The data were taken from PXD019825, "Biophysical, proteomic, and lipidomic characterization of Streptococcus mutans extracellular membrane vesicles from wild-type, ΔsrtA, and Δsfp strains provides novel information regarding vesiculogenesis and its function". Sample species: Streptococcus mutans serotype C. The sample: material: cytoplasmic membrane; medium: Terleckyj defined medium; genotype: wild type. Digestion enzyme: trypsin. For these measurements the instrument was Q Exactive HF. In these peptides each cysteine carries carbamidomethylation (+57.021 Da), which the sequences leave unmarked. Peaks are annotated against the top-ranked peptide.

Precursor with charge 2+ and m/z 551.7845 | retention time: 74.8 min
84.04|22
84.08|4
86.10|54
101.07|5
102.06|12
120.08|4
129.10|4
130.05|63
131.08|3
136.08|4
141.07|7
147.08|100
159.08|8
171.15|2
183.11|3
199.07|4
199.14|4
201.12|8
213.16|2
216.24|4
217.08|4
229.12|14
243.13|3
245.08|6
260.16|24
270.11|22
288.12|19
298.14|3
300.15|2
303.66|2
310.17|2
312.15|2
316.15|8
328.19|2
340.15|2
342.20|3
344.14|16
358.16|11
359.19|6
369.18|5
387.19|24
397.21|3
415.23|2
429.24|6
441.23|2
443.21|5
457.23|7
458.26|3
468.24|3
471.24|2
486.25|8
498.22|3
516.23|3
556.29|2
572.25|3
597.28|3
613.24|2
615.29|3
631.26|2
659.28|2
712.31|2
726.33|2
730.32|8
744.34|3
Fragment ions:
147.08: y1 +Q
260.16: y2 +I
159.08: b2 +AS
288.12: b3 +E
387.19: b4 +V
486.25: b5 +V
615.29: b6 +E
730.32: b7 +D
130.05: y1-NH3
243.13: y2-NH3
471.24: y4-NH3
141.07: b2-H2O
270.11: b3-H2O
369.18: b4-H2O
468.24: b5-H2O
597.28: b6-H2O
712.31: b7-H2O
131.08: a2
359.19: a4
458.26: a5
171.15: int. VV-CO
199.07: int. SE-H2O
199.14: int. VV
201.12: int. EV-CO
217.08: int. SE
229.12: int. EV
245.08: int. ED
298.14: int. SEV-H2O
310.17: int. EVV-H2O
316.15: int. SEV
328.19: int. EVV
340.15: int. EDI-H2O
342.20: int. DII
344.14: int. VED
358.16: int. EDI
443.21: int. VVED
457.23: int. EVVE
84.04: imm(E-H2O)
86.10: imm(L/I)
101.07: imm(Q)
102.06: imm(E)
Assignment: ASEVVEDIIQ
Reliability: 99%
Not ruled out: none
Mods: none
Chemical formula: C47H79N11O19
Error: -0.8 ppm
Share of listed intensity explained: 89%
Bond coverage: 8 of 9
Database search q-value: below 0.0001
Organism: Streptococcus mutans
Observed mass: 1101.554 Da
Stretches of unproven order: A1-S2